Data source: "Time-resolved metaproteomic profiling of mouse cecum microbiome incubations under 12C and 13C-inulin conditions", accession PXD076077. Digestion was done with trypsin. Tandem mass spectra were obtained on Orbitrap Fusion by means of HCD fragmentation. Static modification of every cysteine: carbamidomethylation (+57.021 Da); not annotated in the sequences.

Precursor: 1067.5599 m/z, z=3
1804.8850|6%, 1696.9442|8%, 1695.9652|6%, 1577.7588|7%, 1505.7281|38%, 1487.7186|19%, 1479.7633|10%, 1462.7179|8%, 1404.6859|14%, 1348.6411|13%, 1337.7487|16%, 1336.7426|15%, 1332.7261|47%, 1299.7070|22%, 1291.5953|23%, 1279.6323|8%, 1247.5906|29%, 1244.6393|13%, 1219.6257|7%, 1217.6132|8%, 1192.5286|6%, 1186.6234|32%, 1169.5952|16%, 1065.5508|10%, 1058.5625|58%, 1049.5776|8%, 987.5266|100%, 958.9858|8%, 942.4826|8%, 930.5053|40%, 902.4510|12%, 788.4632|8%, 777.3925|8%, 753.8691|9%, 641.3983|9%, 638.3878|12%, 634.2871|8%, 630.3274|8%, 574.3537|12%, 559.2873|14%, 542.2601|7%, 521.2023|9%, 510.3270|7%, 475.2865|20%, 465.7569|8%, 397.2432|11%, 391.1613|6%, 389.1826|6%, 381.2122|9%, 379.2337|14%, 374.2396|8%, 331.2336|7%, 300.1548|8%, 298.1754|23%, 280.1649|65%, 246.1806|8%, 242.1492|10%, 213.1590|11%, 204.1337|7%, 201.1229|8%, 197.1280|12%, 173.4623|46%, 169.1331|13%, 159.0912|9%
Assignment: VGMTQIFNEDGVLTPVTVLQAGPCVVTQVK
ID confidence: 99%
Modifications: only the fixed ones | Elemental formula: C141H234N36O44S2 | Error: -1.3 ppm | Observed mass: 3199.658 Da | Order not shown by the fragments: V1-T4, Q5-I6, N8-G11, P15-V18, P23-V25, V29-K30
Assigned peaks: internal-PV-CO at 169.1331, internal-PV at 197.1280, internal-VT at 201.1229, internal-VL at 213.1590, internal-QI at 242.1492, y2 at 246.1806, internal-TPV-H2O at 280.1649, internal-TPV at 298.1754, y3 at 374.2396, b4 at 389.1826, internal-FNE at 391.1613, internal-PVTV at 397.2432, y8++ at 465.7569, y4 at 475.2865, internal-PVTVL at 510.3270, y5 at 574.3537, b6 at 630.3274, internal-PVTVLQ at 638.3878, b7 at 777.3925, y8 at 930.5053, y9 at 987.5266, y10 at 1058.5625, y11-NH3 at 1169.5952, y11 at 1186.6234, b11 at 1192.5286, b12 at 1291.5953, y12 at 1299.7070, b13 at 1404.6859, b14-H2O at 1487.7186, b14 at 1505.7281